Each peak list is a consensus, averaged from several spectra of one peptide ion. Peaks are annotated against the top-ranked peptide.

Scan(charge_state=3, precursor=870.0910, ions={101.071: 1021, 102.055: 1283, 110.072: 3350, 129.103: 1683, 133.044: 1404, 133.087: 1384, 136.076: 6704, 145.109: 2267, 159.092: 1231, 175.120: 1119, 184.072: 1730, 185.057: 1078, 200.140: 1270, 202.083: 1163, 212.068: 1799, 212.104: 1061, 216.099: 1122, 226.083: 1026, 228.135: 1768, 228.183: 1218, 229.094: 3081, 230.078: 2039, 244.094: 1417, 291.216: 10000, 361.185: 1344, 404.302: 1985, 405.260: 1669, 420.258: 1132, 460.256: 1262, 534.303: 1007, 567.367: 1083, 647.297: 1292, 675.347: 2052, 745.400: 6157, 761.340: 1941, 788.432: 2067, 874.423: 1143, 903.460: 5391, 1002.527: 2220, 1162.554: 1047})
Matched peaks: 102.055: E immonium, 133.044: C(cam) immonium, 145.109: cleaved tag, 200.140: int(NL-CO), 212.104: int(PN), 216.099: int(TN), 226.083: int(NE-H2O), 228.135: int(NL), 229.094: int(NN), 244.094: int(NE), 291.216: y1, 361.185: b2, 420.258: y2, 460.256: b3, 534.303: y3, 675.347: b5, 745.400: y5, 788.432: b6, 874.423: y6-H2O, 903.460: b7, 1002.527: b8, 1162.554: b9
Assignment: [iTRAQ4plex]-TDVTNLDVC[Carbamidomethyl]VLNNNM[Oxidation]PNNEK[iTRAQ4plex]
Estimated confidence: 99%
Mods: an iTRAQ 4-plex tag on the N-terminus, carbamidomethylation on C9, oxidation on M15 and an iTRAQ 4-plex tag on K20
Monoisotopic mass: 2607.2512 Da
Explained intensity: 60%
Bonds covered: 11 of 19
Order not shown by the fragments: T1-D2, T4-N5, V10-M15, P16-N17

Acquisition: The specimen is from Plasmodium falciparum. Tandem mass spectra were obtained by HCD.